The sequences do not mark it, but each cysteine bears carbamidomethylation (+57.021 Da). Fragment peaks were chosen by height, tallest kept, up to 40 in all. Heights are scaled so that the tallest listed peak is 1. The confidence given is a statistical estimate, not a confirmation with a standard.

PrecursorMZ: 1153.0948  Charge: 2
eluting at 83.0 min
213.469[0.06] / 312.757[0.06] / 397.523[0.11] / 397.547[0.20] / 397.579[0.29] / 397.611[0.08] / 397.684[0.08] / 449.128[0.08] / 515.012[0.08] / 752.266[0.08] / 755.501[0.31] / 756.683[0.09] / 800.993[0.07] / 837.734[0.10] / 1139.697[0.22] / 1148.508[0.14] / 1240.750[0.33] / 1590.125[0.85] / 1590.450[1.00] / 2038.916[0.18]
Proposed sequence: (+42.01)-M(+15.99)ETSENTTITPSSIPVLSLVK
Assignment confidence: low
Measured neutral mass: 2304.175 Da
Matched peaks: 1240.750 y12, 755.501 y7, 1139.697 y11

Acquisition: organism=Schistosoma mansoni. The sample: material: esophageal fragment of adult worm; time: adult, 45 days after mouse infection. Cleaved with trypsin. Source instrument: Q Exactive HF.